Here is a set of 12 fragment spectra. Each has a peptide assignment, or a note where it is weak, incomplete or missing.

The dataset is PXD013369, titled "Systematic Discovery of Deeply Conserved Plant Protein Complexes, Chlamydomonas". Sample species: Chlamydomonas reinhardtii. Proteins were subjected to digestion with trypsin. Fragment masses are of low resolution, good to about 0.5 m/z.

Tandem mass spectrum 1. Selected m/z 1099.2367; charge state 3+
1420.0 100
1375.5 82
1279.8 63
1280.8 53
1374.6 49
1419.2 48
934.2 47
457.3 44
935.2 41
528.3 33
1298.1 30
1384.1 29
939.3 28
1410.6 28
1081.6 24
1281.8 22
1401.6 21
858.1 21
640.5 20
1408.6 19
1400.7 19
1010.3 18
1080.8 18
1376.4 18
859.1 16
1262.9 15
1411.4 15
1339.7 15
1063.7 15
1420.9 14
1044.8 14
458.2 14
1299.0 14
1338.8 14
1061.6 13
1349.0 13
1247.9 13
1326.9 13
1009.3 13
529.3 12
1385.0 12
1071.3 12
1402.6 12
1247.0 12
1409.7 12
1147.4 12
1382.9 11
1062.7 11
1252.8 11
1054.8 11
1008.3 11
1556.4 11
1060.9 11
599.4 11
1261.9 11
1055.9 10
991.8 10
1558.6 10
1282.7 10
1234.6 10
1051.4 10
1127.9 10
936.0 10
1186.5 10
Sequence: TLATGVAGGVAQVQQALIDGSGGAAEQAATAAPAGGR selected as M+3 (about even)
Ions assigned:
mz,ion
457.3,y_5
458.2,y_5 iso1
528.3,y_6
529.3,y_6 iso1
599.4,y_7
1081.6,y_12-H2O
1252.8,b_28-H2O++
1261.9,b_28++
1375.5,y_31++
1419.2,b_32++

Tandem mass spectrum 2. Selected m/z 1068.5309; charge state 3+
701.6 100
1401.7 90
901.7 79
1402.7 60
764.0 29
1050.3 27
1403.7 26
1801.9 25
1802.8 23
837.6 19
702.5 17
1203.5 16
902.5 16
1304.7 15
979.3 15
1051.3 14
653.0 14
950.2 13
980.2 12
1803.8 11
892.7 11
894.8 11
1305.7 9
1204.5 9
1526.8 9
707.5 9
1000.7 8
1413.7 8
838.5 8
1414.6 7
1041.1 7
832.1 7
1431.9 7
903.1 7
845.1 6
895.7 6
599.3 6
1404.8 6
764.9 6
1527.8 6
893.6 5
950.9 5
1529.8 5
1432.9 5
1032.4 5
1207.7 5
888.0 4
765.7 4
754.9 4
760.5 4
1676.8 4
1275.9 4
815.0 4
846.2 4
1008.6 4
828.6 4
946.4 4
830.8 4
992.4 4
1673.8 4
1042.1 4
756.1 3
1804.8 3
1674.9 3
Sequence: GC(cam)ELELDRTEPIIFQPPPDAFTYTAPPK selected as M+1 (highly likely)
Molecular formula: C146H220N34O45S
Monoisotopic mass: 3201.5693 Da
Bonds covered: 8 of 27
From protein: WSC domain-containing protein (CHLRE_04g222402v5, A0A2K3DUC6)
Species: Chlamydomonas reinhardtii
Ions assigned:
mz,ion
653.0,y_12++
701.6,y_13++
707.5,b_12++
760.5,y_7-NH3
764.0,b_13++
837.6,b_14++
892.7,b_15-H2O++
901.7,b_15++
950.2,b_16++
1000.7,y_18++
1203.5,b_10
1204.5,b_10 iso1
1207.7,y_11
1304.7,y_12
1305.7,y_12 iso1
1401.7,y_13
1402.7,y_13 iso1
1413.7,b_12
1414.6,b_12 iso1
1431.9,b_25++
1526.8,b_13
1527.8,b_13 iso1
1529.8,y_14
1673.8,b_14
1674.9,b_14 iso1
1676.8,y_15
1801.9,b_15
1802.8,b_15 iso1

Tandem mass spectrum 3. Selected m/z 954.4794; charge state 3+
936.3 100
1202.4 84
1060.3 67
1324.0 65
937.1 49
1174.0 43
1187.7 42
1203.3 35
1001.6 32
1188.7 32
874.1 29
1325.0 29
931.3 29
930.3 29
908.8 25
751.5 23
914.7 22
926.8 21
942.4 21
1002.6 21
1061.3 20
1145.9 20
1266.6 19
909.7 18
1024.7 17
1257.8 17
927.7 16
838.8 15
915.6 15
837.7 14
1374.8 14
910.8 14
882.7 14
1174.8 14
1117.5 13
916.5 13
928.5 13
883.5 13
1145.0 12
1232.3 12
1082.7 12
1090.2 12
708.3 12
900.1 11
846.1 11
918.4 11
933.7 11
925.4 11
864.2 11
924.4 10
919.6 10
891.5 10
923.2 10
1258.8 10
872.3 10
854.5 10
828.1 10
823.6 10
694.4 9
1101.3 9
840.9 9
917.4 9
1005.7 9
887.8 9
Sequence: ITDQGGGIAEEFIDKVWSYGFTTIGR selected as M+1 (almost certain)
Molecular formula: C130H194N32O41
Monoisotopic mass: 2859.4079 Da
Bonds covered: 9 of 25
Ions assigned:
mz,ion
694.4,y_6
751.5,y_7
837.7,b_16++
1001.6,y_9
1002.6,y_9 iso1
1024.7,y_17++
1060.3,y_18++
1174.0,y_21++
1187.7,y_10
1188.7,y_10 iso1
1202.4,y_22++
1324.0,y_24++

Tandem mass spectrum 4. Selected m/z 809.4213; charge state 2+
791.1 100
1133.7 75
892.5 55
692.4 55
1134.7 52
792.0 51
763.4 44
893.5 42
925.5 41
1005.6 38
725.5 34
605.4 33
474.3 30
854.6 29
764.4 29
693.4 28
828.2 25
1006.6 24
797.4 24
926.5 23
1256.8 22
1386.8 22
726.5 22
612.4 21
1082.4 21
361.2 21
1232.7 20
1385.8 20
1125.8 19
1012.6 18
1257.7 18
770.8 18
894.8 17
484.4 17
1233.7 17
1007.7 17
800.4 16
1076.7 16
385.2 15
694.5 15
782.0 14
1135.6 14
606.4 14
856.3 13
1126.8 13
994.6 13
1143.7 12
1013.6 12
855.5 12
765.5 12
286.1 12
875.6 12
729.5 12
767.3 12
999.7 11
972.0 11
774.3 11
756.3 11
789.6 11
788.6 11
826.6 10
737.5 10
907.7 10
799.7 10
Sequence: VADVVGALEASMLEGR selected as M+1 (almost certain)
Molecular formula: C68H117N19O24S
Monoisotopic mass: 1615.8240 Da
Bonds covered: 12 of 15
From protein: Pyrrolo-quinoline quinone repeat domain-containing protein (CHLRE_12g547302v5, A0A2K3D718)
Species: Chlamydomonas reinhardtii
Ions assigned:
mz,ion
286.1,b_3
361.2,y_3
385.2,b_4
474.3,y_4
484.4,b_5
605.4,y_5
606.4,y_5 iso1
612.4,b_7
692.4,y_6
693.4,y_6 iso1
725.5,b_8
763.4,y_7
854.6,b_9
855.5,b_9 iso1
892.5,y_8
925.5,b_10
926.5,b_10 iso1
994.6,b_11-H2O
1005.6,y_9
1006.6,y_9 iso1
1012.6,b_11
1013.6,b_11 iso1
1076.7,y_10
1133.7,y_11
1134.7,y_11 iso1
1143.7,b_12
1232.7,y_12
1233.7,y_12 iso1
1256.8,b_13
1257.7,b_13 iso1
1385.8,b_14
1386.8,b_14 iso1

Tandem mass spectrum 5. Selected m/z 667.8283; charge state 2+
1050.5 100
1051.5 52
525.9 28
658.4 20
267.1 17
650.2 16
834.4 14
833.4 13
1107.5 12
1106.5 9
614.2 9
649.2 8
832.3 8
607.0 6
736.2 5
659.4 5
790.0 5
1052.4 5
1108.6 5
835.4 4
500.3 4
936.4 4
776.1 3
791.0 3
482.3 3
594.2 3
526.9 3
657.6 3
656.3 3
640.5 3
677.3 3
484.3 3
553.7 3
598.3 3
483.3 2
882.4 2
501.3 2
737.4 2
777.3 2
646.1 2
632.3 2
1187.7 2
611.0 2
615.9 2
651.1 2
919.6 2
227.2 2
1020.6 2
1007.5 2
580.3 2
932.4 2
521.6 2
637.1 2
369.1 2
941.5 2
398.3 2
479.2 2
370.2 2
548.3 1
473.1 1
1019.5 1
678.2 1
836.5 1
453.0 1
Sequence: AGVVASLAADC(cam)GDK selected as M+1 (more likely than not)
Ions assigned:
mz,ion
479.2,y_4
553.7,y_11++
594.2,y_5
598.3,b_7
658.4,prec-H2O++
736.2,y_7
737.4,y_7 iso1
832.3,y_8-NH3
936.4,y_9
1106.5,y_11

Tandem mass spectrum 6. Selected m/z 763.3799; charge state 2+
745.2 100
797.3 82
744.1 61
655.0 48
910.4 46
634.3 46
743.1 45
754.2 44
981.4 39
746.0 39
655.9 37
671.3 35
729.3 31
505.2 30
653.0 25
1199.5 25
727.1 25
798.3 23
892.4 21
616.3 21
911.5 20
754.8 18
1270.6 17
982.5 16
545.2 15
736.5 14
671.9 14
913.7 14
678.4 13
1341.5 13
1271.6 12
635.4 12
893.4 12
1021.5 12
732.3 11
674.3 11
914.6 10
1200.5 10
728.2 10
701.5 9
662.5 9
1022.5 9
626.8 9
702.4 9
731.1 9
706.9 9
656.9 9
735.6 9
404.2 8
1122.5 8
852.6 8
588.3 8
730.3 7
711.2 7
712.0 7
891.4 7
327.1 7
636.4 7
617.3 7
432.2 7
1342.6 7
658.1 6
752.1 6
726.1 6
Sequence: LAAAW(diox)ALYETQEK (highly likely)
Molecular formula: C69H104N16O23
Monoisotopic mass: 1524.7460 Da
Mass error: -0.5 ppm
Bonds covered: 10 of 12
Ions assigned:
mz,ion
327.1,b_4
404.2,y_3
505.2,y_4
545.2,b_5
588.3,a_6
616.3,b_6
634.3,y_5
635.4,y_5 iso1
671.3,y_11++
706.9,y_12++
729.3,b_7
730.3,b_7 iso1
754.2,prec-H2O++
797.3,y_6
798.3,y_6 iso1
892.4,b_8
893.4,b_8 iso1
910.4,y_7
911.5,y_7 iso1
981.4,y_8
982.5,y_8 iso1
1021.5,b_9
1022.5,b_9 iso1
1122.5,b_10
1199.5,y_9
1200.5,y_9 iso1
1270.6,y_10
1271.6,y_10 iso1
1341.5,y_11
1342.6,y_11 iso1

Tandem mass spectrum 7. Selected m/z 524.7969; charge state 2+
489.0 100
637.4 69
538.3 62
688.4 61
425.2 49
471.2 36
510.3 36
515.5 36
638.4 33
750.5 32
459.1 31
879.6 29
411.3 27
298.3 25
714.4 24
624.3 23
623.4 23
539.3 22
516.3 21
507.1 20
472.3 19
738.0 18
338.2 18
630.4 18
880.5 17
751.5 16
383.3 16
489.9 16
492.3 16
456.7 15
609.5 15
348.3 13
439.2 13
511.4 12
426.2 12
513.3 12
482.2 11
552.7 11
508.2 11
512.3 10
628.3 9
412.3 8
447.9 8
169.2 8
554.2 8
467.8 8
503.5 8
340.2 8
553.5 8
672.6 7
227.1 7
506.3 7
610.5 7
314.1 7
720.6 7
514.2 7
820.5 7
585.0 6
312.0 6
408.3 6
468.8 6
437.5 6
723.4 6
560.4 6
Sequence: APEIVLSYR selected as M+1 (almost certain)
Molecular formula: C48H78N12O14
Monoisotopic mass: 1046.5760 Da
Bonds covered: 7 of 8
From protein: Carbohydrate binding module family 25 domain-containing protein (CHLRE_02g096100v5, A0A2K3E1X9)
Species: Chlamydomonas reinhardtii
Ions assigned:
mz,ion
169.2,b_2
298.3,b_3
338.2,y_2
383.3,a_4
408.3,y_3-NH3
411.3,b_4
412.3,b_4 iso1
425.2,y_3
426.2,y_3 iso1
489.0,y_8++
492.3,b_5-H2O
510.3,b_5
511.4,b_5 iso1
515.5,prec-H2O++
538.3,y_4
539.3,y_4 iso1
623.4,b_6
637.4,y_5
638.4,y_5 iso1
750.5,y_6
751.5,y_6 iso1
879.6,y_7
880.5,y_7 iso1

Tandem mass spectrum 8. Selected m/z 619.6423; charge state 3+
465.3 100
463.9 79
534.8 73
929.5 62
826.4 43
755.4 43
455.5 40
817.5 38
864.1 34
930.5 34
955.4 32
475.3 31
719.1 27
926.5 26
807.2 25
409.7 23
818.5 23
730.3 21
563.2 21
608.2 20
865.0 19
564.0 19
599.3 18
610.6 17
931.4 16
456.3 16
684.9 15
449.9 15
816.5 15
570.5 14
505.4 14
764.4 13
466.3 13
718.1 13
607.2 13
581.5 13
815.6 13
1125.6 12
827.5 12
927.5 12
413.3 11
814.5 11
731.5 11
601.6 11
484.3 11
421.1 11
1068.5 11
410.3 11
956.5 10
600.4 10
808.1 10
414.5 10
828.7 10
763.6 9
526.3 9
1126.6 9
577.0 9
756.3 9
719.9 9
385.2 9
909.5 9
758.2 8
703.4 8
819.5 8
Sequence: KAVYHMPVPENEEPSK selected as M+2 (more likely than not)
Ions assigned:
mz,ion
463.9,b_8++
465.3,y_8++
577.0,b_10++
599.3,b_5
703.4,y_6
730.3,b_6
731.5,b_6 iso1
864.1,y_15++
926.5,b_8
927.5,b_8 iso1
929.5,y_8
930.5,y_8 iso1
1125.6,y_10
1126.6,y_10 iso1

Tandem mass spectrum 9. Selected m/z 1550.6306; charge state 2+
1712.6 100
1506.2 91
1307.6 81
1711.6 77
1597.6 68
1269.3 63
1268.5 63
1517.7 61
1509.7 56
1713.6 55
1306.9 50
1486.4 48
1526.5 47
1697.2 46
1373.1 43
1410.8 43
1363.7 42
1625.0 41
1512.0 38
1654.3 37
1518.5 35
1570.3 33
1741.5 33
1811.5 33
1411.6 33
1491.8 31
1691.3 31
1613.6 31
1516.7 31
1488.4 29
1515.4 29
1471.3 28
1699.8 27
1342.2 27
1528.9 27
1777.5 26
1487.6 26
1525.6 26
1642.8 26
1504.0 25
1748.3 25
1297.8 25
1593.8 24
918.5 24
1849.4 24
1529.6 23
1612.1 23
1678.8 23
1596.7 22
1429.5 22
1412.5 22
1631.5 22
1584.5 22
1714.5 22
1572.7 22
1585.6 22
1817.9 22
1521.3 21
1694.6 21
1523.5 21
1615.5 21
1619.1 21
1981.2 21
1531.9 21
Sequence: ELLMPDDMDDLVDADDFDDGENWQER selected as M+2 (about even); alternatively ELLMPDDMDDLVDADDFDDGEN(deam)WQER selected as M+1 (less likely)
The extra dalton could be deamidation or an isotope peak.
Ions assigned (best match):
mz,ion
918.5,y_7
1306.9,y_22++
1410.8,y_11
1525.6,y_12
1596.7,y_13
1694.6,y_14-NH3
1711.6,y_14
1712.6,y_14 iso1

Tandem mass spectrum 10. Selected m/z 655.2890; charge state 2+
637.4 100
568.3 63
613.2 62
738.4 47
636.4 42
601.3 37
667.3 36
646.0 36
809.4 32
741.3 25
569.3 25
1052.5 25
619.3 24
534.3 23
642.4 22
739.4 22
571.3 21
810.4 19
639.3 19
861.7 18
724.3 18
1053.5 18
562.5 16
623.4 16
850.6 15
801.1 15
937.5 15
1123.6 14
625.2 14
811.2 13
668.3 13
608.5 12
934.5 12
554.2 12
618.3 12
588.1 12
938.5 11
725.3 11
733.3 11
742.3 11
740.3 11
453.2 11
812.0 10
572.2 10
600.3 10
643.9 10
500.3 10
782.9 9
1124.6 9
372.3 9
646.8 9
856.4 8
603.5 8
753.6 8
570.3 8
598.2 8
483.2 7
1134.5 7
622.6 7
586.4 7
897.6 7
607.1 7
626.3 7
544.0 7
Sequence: NAADQAAVDM(ox)MR selected as M+1 (about even); alternatively NAADQAAVDMM(ox)R selected as M+1 (about even)
The site of the modification is ambiguous.
Ions assigned (best match):
mz,ion
372.3,b_4
453.2,y_3
483.2,b_5-NH3
500.3,b_5
554.2,b_6-NH3
568.3,y_4
569.3,y_4 iso1
571.3,b_6
572.2,b_6 iso1
642.4,b_7
646.0,prec-H2O++
667.3,y_5
668.3,y_5 iso1
724.3,b_8-NH3
725.3,b_8-NH3 iso1
738.4,y_6
739.4,y_6 iso1
741.3,b_8
742.3,b_8 iso1
809.4,y_7
810.4,y_7 iso1
856.4,b_9
937.5,y_8
938.5,y_8 iso1
1052.5,y_9
1053.5,y_9 iso1
1123.6,y_10
1124.6,y_10 iso1
1134.5,b_11

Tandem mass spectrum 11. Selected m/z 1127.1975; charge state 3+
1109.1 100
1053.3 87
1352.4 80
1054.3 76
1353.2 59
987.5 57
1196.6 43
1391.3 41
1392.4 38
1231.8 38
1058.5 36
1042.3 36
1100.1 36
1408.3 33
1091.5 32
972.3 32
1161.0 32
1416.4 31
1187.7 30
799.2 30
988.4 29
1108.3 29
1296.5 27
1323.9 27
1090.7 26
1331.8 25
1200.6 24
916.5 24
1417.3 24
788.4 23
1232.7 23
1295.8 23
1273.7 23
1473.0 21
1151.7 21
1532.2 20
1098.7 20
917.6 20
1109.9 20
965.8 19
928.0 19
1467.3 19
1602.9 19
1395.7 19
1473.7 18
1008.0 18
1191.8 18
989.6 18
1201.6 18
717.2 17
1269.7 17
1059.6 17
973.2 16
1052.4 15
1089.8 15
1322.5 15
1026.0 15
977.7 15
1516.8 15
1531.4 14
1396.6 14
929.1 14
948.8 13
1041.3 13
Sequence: GAMSSLQGTYDALAESHSATQ(deam)AAAAAQAEAAEAAR selected as M+1 (about even); alternatively GAMSSLQGTYDALAESHSATQAAAAAQAEAAEAAR selected as M+2 (less likely); alternatively GAMSSLQ(deam)GTYDALAESHSATQAAAAAQAEAAEAAR selected as M+1 (less likely)
The extra dalton could be deamidation or an isotope peak.
From protein: NUA/TPR/MLP1-2-like domain-containing protein (CHLRE_11g468356v5, A0A2K3D847)
Species: Chlamydomonas reinhardtii
Ions assigned (best match):
mz,ion
717.2,y_7
788.4,y_8
916.5,y_9
987.5,y_10
988.4,y_10 iso1
1042.3,y_22++
1058.5,y_11
1059.6,y_11 iso1
1161.0,b_24++
1187.7,b_25-H2O++
1196.6,b_25++
1200.6,y_13
1201.6,y_13 iso1
1273.7,y_26++
1296.5,b_27++
1331.8,b_28++
1352.4,y_28++
1416.4,y_29++
1467.3,b_31++
1516.8,y_31++
1602.9,b_34++

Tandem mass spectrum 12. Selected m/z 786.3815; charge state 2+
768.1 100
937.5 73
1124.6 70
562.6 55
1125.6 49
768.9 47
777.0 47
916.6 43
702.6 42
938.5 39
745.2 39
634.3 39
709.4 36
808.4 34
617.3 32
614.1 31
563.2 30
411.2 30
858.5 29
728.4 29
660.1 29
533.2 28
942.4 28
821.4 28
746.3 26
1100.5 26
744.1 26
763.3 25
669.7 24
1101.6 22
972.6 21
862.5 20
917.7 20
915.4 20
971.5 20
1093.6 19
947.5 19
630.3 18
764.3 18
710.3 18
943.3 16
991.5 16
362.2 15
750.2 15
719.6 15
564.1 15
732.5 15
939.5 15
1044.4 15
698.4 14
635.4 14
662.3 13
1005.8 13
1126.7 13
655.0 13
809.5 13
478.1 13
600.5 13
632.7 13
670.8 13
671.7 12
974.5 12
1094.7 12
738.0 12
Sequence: TGQALELLDC(cam)HDAK selected as M+1 (more likely than not)
Ions assigned:
mz,ion
630.3,y_5
728.4,y_6-NH3
745.2,y_6
777.0,prec-H2O++
808.4,b_8-H2O
809.5,b_8-H2O iso1
858.5,y_7
971.5,y_8
1100.5,y_9